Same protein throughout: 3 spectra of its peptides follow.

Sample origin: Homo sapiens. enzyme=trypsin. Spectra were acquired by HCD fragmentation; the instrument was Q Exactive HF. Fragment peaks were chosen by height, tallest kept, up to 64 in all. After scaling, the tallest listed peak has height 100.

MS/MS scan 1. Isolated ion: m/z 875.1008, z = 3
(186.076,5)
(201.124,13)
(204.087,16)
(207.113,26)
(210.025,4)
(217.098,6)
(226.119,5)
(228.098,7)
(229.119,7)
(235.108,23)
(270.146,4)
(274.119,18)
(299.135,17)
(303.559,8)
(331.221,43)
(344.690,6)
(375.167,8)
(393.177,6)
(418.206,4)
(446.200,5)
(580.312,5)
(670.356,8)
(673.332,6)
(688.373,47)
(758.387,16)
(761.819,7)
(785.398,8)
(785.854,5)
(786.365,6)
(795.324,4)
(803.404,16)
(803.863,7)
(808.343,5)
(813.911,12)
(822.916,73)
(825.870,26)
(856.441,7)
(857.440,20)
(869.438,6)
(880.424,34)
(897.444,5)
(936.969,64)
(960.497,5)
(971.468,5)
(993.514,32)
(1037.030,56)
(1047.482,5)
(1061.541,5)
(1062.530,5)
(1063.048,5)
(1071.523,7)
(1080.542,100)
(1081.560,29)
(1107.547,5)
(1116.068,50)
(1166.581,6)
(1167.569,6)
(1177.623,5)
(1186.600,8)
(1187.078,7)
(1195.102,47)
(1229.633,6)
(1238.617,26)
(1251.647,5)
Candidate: FSGTASSIIDEGLGEVGTVN[+0.9840]EIDRR
Reliability: 98%
Other possibilities: none
Identified fragments: 201.124 = int. SI | 207.113 = a2 | 217.098 = b2-H2O | 229.119 = int. ID | 235.108 = b2 | 274.119 = b3-H2O | 331.221 = y2 | 344.690 = y5 2+ | 375.167 = b4-H2O | 393.177 = b4 | 446.200 = b5-H2O | 580.312 = y10 2+ | 670.356 = y5-H2O | 673.332 = y12 2+ | 688.373 = y5 | 758.387 = y14 2+ | 785.398 = y6-H2O | 786.365 = y6-NH3 | 803.404 = y6 | 813.911 = y15-H2O 2+ | 822.916 = y15 2+ | 869.438 = parent-NH3 3+ | 880.424 = y16 2+ | 936.969 = y17 2+ | 993.514 = y18 2+ | 1037.030 = y19 2+ | 1071.523 = y20-H2O 2+ | 1080.542 = y20 2+ | 1107.547 = y21-NH3 2+ | 1116.068 = y21 2+ | 1166.581 = y22 2+ | 1186.600 = y23-NH3 2+ | 1195.102 = y23 2+ | 1238.617 = y24 2+

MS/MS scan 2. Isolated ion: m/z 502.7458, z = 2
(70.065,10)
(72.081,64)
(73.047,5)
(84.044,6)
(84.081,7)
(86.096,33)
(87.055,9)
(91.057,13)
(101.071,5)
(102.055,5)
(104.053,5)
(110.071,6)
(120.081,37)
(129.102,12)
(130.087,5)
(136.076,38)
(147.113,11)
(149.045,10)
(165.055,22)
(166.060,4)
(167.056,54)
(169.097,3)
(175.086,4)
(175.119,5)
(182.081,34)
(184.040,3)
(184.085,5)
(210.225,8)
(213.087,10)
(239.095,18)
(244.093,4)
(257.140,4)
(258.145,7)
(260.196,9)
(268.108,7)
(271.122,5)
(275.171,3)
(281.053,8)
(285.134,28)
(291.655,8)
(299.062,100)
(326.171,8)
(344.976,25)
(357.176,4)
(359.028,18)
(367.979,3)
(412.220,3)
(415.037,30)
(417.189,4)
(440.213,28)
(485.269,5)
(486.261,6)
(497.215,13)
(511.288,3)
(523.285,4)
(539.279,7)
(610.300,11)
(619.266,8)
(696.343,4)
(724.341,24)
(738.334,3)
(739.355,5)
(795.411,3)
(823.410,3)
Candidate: FHPDINVY
Reliability: 95%
Other possibilities: none
Identified fragments: 70.065 = imm P | 72.081 = imm V | 86.096 = imm L/I | 87.055 = imm N | 110.071 = imm H | 120.081 = imm F | 136.076 = imm Y | 182.081 = y1 | 257.140 = a2 | 285.134 = b2 | 326.171 = int. PDI | 440.213 = int. PDIN | 497.215 = b4 | 539.279 = int. PDINV | 610.300 = b5 | 696.343 = a6 | 724.341 = b6 | 795.411 = a7 | 823.410 = b7

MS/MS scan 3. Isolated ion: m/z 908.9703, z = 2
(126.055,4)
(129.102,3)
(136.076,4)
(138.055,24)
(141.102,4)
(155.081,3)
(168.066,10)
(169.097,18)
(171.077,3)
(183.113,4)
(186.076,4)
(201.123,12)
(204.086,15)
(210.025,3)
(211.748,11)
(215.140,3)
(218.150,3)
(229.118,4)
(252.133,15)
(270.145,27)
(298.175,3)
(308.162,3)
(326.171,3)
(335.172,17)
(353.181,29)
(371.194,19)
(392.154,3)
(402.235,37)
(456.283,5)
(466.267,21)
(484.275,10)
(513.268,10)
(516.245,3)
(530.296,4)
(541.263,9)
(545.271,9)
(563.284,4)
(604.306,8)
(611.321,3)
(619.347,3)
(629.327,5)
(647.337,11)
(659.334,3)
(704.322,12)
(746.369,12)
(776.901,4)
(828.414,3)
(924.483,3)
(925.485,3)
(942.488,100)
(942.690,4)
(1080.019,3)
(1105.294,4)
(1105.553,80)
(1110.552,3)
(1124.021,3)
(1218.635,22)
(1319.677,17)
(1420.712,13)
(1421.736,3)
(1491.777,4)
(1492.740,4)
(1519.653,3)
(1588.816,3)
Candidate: EVPATTIYPVSEQPSAK
Reliability: 99%
Other possibilities: none
Identified fragments: 129.102 = y1-H2O | 136.076 = imm Y | 141.102 = int. PA-CO | 169.097 = int. PA | 201.123 = a2 | 215.140 = int. TI | 218.150 = y2 | 229.118 = b2 | 252.133 = int. PAT-H2O | 270.145 = int. PAT | 298.175 = a3 | 308.162 = b3-H2O | 326.171 = b3 | 371.194 = int. PATT | 402.235 = y4 | 484.275 = int. PATTI | 513.268 = y5-NH3 | 530.296 = y5 | 541.263 = int. PVSEQ | 647.337 = int. PATTIY | 659.334 = y6 | 746.369 = y7 | 828.414 = y8-NH3 | 924.483 = y9-H2O | 925.485 = y9-H2O iso1 | 942.488 = y9 | 1105.553 = y10 | 1218.635 = y11 | 1319.677 = y12 | 1491.777 = y14 | 1588.816 = y15

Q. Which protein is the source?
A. Versican core protein (VCAN, P13611).